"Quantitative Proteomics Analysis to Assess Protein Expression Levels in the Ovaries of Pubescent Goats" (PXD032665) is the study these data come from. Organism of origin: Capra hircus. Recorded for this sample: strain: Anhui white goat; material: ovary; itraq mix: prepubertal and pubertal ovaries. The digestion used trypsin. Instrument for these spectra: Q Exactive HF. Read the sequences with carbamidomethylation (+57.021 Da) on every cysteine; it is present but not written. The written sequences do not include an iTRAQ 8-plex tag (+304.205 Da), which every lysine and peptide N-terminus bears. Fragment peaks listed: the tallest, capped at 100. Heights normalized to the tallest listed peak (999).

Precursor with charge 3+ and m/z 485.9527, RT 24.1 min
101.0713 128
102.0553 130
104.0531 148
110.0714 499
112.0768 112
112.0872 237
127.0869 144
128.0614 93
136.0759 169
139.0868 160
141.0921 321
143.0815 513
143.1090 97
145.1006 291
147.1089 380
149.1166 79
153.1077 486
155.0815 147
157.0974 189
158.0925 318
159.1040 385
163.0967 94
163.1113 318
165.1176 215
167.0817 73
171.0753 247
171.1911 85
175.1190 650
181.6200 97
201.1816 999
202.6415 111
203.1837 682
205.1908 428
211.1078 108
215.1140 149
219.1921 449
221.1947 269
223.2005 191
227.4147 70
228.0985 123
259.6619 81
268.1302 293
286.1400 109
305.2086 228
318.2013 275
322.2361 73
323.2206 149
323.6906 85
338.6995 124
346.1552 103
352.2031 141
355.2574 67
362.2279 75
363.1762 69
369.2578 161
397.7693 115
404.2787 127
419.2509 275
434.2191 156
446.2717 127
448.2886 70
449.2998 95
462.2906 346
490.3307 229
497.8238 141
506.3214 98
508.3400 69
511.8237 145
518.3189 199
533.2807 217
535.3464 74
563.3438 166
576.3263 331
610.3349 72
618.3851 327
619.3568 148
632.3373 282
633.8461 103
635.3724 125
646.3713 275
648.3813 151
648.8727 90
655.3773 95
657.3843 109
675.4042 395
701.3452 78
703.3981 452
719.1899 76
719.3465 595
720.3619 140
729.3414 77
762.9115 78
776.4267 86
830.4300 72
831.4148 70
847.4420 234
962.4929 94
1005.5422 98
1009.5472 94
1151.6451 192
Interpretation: KGEVAMGR (99%)
Modifications: only the fixed ones | Molecular formula: C48[13C]14H110N18[15N]2O17S | Calculated mass: 1454.8489 Da | Intensity explained: 19% | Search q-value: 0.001 | Protein's organism: Capra hircus | Observed mass: 1454.836 Da
Labelled peaks: 175.1190: y1+ | 363.1762: y3+ | 434.2191: y4+ | 533.2807: y5+ | 719.3465: y7+ | 369.2578: b1++ | 397.7693: b2++ | 462.2906: b3++ | 511.8237: b4++ | 158.0925: y1-NH3+ | 215.1140: y2-NH3+ | 346.1552: y3-NH3+ | 102.0553: imm E | 104.0531: imm M | 112.0872: imm R-NH3 | 305.2086: cleaved tag